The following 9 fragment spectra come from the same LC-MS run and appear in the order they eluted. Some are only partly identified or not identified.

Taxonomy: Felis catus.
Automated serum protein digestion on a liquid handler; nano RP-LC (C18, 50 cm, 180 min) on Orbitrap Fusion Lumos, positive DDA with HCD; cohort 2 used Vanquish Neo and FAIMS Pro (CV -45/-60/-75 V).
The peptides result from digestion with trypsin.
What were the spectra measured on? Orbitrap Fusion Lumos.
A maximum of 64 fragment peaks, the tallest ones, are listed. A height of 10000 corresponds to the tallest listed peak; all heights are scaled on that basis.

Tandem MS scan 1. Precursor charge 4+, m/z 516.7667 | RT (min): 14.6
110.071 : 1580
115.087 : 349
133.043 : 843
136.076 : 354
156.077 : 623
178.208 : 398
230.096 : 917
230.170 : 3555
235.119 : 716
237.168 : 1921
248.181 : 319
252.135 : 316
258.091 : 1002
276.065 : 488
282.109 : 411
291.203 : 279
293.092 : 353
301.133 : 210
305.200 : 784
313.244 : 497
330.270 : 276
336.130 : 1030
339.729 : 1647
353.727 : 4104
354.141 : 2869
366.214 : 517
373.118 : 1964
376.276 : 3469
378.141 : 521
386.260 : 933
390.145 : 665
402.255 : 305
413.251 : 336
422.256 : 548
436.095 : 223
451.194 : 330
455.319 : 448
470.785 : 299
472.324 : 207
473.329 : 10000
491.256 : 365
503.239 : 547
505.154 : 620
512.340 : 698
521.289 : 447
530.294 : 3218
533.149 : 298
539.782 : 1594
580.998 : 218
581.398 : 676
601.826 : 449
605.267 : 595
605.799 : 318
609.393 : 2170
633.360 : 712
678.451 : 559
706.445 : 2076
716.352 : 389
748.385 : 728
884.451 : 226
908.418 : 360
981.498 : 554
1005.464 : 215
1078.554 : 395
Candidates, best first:
- TDHPPGPK[TMT6plex]PC[Carbamidomethyl]DC[Carbamidomethyl]PK[TMT6plex] 0.99
Calculated mass: 2063.0334 Da | Mass error: +2.1 ppm
Labelled peaks: y1 = 376.276; y2 = 473.329; y2++ = 237.168; y3 = 633.360; y4 = 748.385; y5 = 908.418; y6 = 1005.464; y6++ = 503.239; b3 = 354.141; b4 = 451.194; b6 = 605.267; b8++ = 530.294; b11++ = 716.352; y2-H2O = 455.319; b3-H2O = 336.130; b8-H2O++ = 521.289; int. PC[Carbamidomethyl]-CO = 230.096; int. HP = 235.119; int. PPG = 252.135; int. PC[Carbamidomethyl] = 258.091; int. C[Carbamidomethyl]D = 276.065; int. PC[Carbamidomethyl]D = 373.118; int. C[Carbamidomethyl]DC[Carbamidomethyl] = 436.095; int. GPK[TMT6plex] = 512.340; int. PC[Carbamidomethyl]DC[Carbamidomethyl] = 533.149; int. PGPK[TMT6plex] = 609.393; int. PPGPK[TMT6plex] = 706.445; immonium H = 110.071; immonium C(cam) = 133.043; whole tag = 230.170

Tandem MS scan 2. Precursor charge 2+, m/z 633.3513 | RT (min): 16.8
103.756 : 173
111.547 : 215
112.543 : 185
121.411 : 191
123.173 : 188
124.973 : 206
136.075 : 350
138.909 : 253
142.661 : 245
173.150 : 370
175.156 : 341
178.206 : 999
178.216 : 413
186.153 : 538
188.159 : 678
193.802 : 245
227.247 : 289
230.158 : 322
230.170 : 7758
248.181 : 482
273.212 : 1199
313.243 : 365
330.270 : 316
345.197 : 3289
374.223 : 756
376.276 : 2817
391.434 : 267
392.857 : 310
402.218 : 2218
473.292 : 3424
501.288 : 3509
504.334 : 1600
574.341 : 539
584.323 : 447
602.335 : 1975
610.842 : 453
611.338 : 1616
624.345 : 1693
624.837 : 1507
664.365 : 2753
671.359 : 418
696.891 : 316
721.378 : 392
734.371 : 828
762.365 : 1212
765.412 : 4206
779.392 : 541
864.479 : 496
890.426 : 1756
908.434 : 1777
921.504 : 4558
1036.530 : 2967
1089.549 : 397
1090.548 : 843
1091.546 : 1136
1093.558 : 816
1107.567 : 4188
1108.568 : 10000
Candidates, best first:
- [TMT6plex]-N[Deamidated]GVTC[Carbamidomethyl]QK[TMT6plex] 0.99
Calculated mass: 1264.6851 Da | Mass error: +2.3 ppm | From protein: Plasminogen (PLG, A0ABI7ZLQ3) | Position in protein: 120-126 | Species: Felis catus
Labelled peaks: y1 = 376.276; y2 = 504.334; y3 = 664.365; y4 = 765.412; y5 = 864.479; y6 = 921.504; b1 = 345.197; b2 = 402.218; b3 = 501.288; b4 = 602.335; b5 = 762.365; b6 = 890.426; b4-H2O = 584.323; a2 = 374.223; a3 = 473.292; a4 = 574.341; a5 = 734.371; prec-H2O++ = 624.345; prec-NH3++ = 624.837; whole tag = 230.170

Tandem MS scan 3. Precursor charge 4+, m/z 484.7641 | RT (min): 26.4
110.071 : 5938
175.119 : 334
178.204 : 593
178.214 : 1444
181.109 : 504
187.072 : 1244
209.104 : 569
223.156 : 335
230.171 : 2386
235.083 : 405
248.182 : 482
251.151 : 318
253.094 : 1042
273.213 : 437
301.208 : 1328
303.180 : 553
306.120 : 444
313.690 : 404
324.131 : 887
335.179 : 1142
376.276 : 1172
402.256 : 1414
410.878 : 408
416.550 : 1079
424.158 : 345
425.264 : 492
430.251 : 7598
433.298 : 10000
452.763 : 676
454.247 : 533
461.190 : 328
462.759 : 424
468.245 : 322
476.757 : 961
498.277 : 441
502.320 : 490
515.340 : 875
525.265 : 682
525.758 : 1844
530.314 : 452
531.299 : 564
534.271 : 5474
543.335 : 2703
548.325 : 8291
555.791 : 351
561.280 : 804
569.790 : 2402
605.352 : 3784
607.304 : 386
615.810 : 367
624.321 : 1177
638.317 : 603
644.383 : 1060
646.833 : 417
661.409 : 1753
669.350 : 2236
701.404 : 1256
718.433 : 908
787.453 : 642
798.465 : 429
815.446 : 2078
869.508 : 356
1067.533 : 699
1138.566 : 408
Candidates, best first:
- [TMT6plex]-AEITGNHDAHLN[Deamidated]GK[TMT6plex] 0.99
Calculated mass: 1935.0216 Da | Mass error: +2.9 ppm | From protein: Vitellogenin domain-containing protein (APOB, A0ABI7X5H2) | Position in protein: 3010-3023 | Species: Felis catus
Labelled peaks: y1 = 376.276; y2 = 433.298; y3 = 548.325; y4 = 661.409; y5 = 798.465; y6 = 869.508; y10++ = 646.833; b1 = 301.208; b2 = 430.251; b3 = 543.335; b4 = 644.383; b5 = 701.404; b6 = 815.446; b7++ = 476.757; b8 = 1067.533; b8++ = 534.271; b9 = 1138.566; b9++ = 569.790; b10++ = 638.317; y3-H2O = 530.314; y3-NH3 = 531.299; b7-NH3++ = 468.245; b8-H2O++ = 525.265; b8-NH3++ = 525.758; b9-NH3++ = 561.280; a1 = 273.213; a2 = 402.256; a3 = 515.340; a6 = 787.453; int. AH-CO = 181.109; int. DA = 187.072; int. AH = 209.104; int. HL-CO = 223.156; int. HL = 251.151; int. HD = 253.094; int. HDA = 324.131; int. GNHD = 424.158; int. HDAH = 461.190; immonium H = 110.071; whole tag = 230.171

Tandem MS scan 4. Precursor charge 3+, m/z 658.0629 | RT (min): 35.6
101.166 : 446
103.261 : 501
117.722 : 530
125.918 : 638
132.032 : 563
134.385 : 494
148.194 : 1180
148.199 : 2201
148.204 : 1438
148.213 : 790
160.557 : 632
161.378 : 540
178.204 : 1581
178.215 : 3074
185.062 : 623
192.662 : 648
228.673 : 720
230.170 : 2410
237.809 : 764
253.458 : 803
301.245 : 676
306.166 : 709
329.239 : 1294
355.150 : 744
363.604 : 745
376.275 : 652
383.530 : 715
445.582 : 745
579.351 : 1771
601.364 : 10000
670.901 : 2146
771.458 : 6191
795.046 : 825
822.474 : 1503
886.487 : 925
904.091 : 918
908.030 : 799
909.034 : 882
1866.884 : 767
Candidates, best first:
- [TMT6plex]-VTTTPK[TMT6plex]N[Deamidated]GPGPSK[TMT6plex] 0.75
- something unlisted 0.25
Labelled peaks: y1 = 376.275; y6 = 771.458; y7 = 886.487; y9++ = 670.901; y12++ = 822.474; b1 = 329.239; b7++ = 601.364; a1 = 301.245; whole tag = 230.170

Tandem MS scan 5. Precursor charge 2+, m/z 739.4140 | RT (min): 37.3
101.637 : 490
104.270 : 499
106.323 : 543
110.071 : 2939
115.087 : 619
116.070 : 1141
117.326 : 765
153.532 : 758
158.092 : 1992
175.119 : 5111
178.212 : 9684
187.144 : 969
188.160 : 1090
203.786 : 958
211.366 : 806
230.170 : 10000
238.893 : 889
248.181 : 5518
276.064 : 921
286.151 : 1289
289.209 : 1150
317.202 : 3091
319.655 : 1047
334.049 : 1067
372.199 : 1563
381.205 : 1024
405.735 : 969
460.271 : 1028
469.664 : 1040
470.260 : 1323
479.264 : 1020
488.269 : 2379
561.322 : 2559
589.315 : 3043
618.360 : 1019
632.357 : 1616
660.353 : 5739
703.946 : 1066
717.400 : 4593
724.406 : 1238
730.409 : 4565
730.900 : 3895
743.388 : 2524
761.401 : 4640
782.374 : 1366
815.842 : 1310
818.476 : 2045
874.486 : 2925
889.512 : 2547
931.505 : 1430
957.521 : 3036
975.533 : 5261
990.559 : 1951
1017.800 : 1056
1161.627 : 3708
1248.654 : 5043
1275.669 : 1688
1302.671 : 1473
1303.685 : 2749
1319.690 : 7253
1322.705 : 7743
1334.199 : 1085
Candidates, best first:
- [TMT6plex]-SGNTATLTISGAR 0.99
Calculated mass: 1476.8099 Da | Mass error: +2.4 ppm
Labelled peaks: y1 = 175.119; y8 = 818.476; y9 = 889.512; y10 = 990.559; y12 = 1161.627; b1 = 317.202; b3 = 488.269; b4 = 589.315; b5 = 660.353; b6 = 761.401; b7 = 874.486; b8 = 975.533; y1-NH3 = 158.092; y3-NH3 = 286.151; y4-H2O = 372.199; b3-H2O = 470.260; b6-H2O = 743.388; b8-H2O = 957.521; a1 = 289.209; a3 = 460.271; a4 = 561.322; a5 = 632.357; prec-H2O++ = 730.409; prec-NH3++ = 730.900; whole tag = 230.170

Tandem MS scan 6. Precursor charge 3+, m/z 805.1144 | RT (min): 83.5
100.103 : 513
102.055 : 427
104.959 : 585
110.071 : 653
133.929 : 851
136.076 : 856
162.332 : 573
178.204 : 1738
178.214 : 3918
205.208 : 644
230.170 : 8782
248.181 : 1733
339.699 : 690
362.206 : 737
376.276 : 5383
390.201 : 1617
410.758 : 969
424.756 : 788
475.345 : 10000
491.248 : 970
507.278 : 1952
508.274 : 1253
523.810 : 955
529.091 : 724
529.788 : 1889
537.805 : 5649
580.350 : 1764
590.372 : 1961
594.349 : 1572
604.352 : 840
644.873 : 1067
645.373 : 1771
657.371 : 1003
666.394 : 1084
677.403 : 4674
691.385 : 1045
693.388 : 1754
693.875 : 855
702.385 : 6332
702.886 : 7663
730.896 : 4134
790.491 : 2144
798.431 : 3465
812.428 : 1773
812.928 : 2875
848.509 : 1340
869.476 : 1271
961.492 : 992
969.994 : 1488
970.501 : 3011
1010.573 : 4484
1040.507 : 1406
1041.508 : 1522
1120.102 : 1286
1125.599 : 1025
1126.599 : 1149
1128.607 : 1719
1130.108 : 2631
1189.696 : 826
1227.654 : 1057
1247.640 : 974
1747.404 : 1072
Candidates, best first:
- [TMT6plex]-C[Carbamidomethyl]TK[TMT6plex]PELTN[Deamidated]GYISDVK[TMT6plex] 0.99
Calculated mass: 2412.3179 Da | Mass error: +1.4 ppm | From protein: Sushi domain-containing protein (F13B, A0ABI7W620) | Position in protein: 91-105 | Species: Felis catus
Labelled peaks: y1 = 376.276; y2 = 475.345; y3 = 590.372; y4 = 677.403; y5 = 790.491; y7 = 1010.573; y8 = 1125.599; b1 = 390.201; b2 = 491.248; b3 = 848.509; b3++ = 424.756; b5++ = 537.805; b6++ = 594.349; b7++ = 644.873; b8++ = 702.385; b9++ = 730.896; b10++ = 812.428; b13++ = 969.994; b8-NH3++ = 693.875; b13-NH3++ = 961.492; a1 = 362.206; immonium E = 102.055; immonium Y = 136.076; whole tag = 230.170; b8++ isotope = 702.886; b10++ isotope = 812.928; b13++ isotope = 970.501; y8 isotope = 1126.599

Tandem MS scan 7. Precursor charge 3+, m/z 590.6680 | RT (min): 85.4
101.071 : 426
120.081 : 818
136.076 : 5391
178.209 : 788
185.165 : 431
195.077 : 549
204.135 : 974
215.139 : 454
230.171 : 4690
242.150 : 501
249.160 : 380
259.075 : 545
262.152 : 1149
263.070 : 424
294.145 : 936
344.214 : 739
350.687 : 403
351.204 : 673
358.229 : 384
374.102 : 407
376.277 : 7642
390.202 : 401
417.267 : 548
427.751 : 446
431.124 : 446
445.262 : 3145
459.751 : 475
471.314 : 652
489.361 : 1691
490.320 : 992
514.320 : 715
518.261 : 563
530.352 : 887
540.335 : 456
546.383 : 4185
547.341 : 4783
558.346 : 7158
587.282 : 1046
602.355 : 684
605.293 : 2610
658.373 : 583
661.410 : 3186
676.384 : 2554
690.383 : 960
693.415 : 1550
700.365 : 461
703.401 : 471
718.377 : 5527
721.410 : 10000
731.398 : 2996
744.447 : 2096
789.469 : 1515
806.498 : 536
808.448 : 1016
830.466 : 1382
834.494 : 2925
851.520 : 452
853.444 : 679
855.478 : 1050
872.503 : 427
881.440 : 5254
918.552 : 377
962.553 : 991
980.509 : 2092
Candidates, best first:
- [TMT6plex]-C[Carbamidomethyl]QSLYVLEGNK[TMT6plex] picked at isotope +1 0.90
Calculated mass: 1767.9595 Da | From protein: Sushi domain-containing protein (CFH, A0ABI7ZF47) | Position in protein: 1086-1096 | Species: Felis catus
Labelled peaks: y1 = 376.277; y2 = 490.320; y3 = 547.341; y4 = 676.384; y5 = 789.469; b1 = 390.202; b2 = 518.261; b3 = 605.293; b4 = 718.377; b5 = 881.440; b6 = 980.509; y4-H2O = 658.373; b3-H2O = 587.282; b4-H2O = 700.365; a4 = 690.383; a5 = 853.444; immonium Q = 101.071; immonium Y = 136.076; whole tag = 230.171

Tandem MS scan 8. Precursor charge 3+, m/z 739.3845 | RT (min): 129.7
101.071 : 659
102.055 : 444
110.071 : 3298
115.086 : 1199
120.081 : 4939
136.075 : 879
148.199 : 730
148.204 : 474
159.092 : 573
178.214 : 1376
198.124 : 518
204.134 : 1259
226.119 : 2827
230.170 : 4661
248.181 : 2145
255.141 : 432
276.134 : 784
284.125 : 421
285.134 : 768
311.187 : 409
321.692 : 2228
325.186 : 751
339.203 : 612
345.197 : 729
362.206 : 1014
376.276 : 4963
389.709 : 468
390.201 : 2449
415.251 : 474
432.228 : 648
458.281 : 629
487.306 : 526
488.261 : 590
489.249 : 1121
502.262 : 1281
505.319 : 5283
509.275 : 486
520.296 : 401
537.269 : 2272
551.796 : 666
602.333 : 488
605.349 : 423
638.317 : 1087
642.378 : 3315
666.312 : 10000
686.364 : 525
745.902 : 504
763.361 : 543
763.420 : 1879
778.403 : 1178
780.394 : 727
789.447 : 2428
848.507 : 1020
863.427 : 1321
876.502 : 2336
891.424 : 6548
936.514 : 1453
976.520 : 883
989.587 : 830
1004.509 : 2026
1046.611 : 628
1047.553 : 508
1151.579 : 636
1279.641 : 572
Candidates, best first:
- [TMT6plex]-C[Carbamidomethyl]FEPQLFQFFHEK[TMT6plex] picked at isotope +1 0.95
Calculated mass: 2214.1338 Da | From protein: Coagulation factor XII (F12, A0ABI7YBM7) | Position in protein: 135-147 | Species: Felis catus
Labelled peaks: y1 = 376.276; y2 = 505.319; y3 = 642.378; y3++ = 321.692; y4 = 789.447; y5 = 936.514; b1 = 390.201; b2 = 537.269; b3 = 666.312; b4 = 763.361; b5 = 891.424; b6 = 1004.509; b7 = 1151.579; b8 = 1279.641; y2-H2O = 487.306; y6-NH3 = 1047.553; a1 = 362.206; a2 = 509.275; a3 = 638.317; a5 = 863.427; a6 = 976.520; int. PQ-CO = 198.124; int. PQ = 226.119; int. FQ = 276.134; int. FH = 285.134; int. PQL = 339.203; immonium Q = 101.071; immonium E = 102.055; immonium H = 110.071; immonium F = 120.081; whole tag = 230.170

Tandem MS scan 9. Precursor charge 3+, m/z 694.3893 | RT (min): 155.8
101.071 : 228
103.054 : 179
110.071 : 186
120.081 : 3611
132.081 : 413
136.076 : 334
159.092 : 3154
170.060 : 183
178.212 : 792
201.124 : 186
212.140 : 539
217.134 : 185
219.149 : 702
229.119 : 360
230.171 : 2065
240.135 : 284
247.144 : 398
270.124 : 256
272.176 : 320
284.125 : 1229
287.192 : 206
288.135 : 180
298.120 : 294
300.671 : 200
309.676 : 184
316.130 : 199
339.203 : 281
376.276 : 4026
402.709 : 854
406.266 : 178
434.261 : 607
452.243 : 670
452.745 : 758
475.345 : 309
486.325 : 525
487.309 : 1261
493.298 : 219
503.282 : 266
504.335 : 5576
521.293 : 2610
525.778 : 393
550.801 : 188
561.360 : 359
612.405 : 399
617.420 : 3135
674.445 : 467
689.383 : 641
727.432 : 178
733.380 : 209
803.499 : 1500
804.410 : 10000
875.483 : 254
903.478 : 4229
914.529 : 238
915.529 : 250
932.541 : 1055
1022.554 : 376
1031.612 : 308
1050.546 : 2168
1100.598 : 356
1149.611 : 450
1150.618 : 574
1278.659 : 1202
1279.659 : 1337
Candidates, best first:
- [TMT6plex]-GFSPADVFVQ[Deamidated]WLQK[TMT6plex] 0.99
Calculated mass: 2080.1399 Da | Mass error: +3.0 ppm | From protein: Ig-like domain-containing protein (A0ABI7X151) | Position in protein: 17-30 | Species: Felis catus
Labelled peaks: y1 = 376.276; y2 = 504.335; y3 = 617.420; y4 = 803.499; y5 = 932.541; y6 = 1031.612; b1 = 287.192; b2 = 434.261; b3 = 521.293; b5 = 689.383; b6 = 804.410; b7 = 903.478; b8 = 1050.546; b9 = 1149.611; b10 = 1278.659; y2-H2O = 486.325; y2-NH3 = 487.309; b3-H2O = 503.282; a2 = 406.266; a3 = 493.298; a7 = 875.483; a8 = 1022.554; int. VQ[Deamidated]-CO = 201.124; int. VF-CO = 219.149; int. VQ[Deamidated] = 229.119; int. VF = 247.144; int. PAD = 284.125; int. Q[Deamidated]W-CO = 288.135; int. Q[Deamidated]W = 316.130; immonium Q = 101.071; immonium F = 120.081; immonium W = 159.092; whole tag = 230.171; b9 isotope = 1150.618; b10 isotope = 1279.659